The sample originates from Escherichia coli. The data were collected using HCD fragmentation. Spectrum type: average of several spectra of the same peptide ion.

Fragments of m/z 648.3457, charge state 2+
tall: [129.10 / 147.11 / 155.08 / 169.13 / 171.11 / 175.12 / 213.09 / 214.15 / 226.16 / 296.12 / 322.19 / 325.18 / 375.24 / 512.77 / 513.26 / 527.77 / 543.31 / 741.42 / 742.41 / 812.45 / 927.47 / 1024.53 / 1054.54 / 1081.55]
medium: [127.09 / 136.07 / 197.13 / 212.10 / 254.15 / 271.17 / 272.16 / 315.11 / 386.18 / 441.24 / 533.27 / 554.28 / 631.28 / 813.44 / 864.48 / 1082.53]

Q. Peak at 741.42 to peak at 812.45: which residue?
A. The distance between the peaks is 71.03, which fits the residue mass of alanine (A), 71.04.

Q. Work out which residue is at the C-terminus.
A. K, that is, lysine.

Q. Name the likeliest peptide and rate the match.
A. LGTPDAPTPEAVK
Reliability: 99%

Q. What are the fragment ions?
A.
| m/z | ion |
|---|---|
| 129.10 | y1-H2O+ |
| 147.11 | y1+ |
| 171.11 | b2+ |
| 254.15 | b3-H2O+ |
| 272.16 | b3+ |
| 512.77 | y10++ |
| 543.31 | y5+ |
| 741.42 | y7+ |
| 742.41 | y7+ iso1 |
| 812.45 | y8+ |
| 813.44 | y8+ iso1 |
| 927.47 | y9+ |
| 1024.53 | y10+ |